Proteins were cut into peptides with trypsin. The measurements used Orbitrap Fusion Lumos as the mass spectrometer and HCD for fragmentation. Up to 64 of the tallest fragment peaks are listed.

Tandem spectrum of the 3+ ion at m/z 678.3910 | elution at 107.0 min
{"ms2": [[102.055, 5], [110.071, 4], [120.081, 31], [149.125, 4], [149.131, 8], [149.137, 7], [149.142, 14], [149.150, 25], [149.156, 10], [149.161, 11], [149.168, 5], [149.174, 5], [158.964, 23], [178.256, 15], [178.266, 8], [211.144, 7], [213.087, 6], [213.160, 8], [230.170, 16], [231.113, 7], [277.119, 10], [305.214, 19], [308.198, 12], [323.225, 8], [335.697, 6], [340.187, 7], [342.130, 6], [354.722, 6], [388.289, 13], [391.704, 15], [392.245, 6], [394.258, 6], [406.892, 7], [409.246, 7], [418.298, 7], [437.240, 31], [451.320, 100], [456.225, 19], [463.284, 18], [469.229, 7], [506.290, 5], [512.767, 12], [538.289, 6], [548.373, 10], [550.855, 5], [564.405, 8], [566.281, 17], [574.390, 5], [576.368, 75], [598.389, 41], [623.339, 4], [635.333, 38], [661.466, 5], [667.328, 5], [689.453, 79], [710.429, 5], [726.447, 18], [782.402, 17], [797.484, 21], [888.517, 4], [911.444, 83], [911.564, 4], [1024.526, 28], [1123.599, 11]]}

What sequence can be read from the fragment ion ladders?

Given a precursor m/z of 678.3910 and a charge of 3+, the neutral mass equals 2032.151 Da.

y-ion series, C-terminus onward, starting at 19.018 (water plus a proton):
y1 451.320: +432.302 = K(+304.21)
y2 598.389: +147.069 = F
y3 726.447: +128.058 = Q
y4 797.484: +71.037 = A
MH+ minus the last y ion: 1235.67 = an unread stretch

For the b series, read from the N-terminus and start from a proton (1.007):
b1 392.245: +391.238 = S with the terminal +304.21
b2 506.290: +114.045 = N
b3 635.333: +129.043 = E
b4 782.402: +147.069 = F
b5 911.444: +129.042 = E
b6 1024.526: +113.082 = L/I
b7 1123.599: +99.073 = V

From b 1123.599, y 797.484 and the neutral mass: 113.08 = L/I

Peptide matched to the spectrum: [+304.2071]-SNEFEIVLAQFK[+304.2071], computed mass 2032.149 Da. Note that the steps do not separate L from I.

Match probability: 0.99
Fragment matches:
451.320  y1 +K[+304.2071]
598.389  y2 +F
726.447  y3 +Q
797.484  y4 +A
392.245  b1 +[+304.2071]-S
506.290  b2 +N
635.333  b3 +E
782.402  b4 +F
911.444  b5 +E
1024.526  b6 +I
1123.599  b7 +V
102.055  immonium E
120.081  immonium F
305.214  whole tag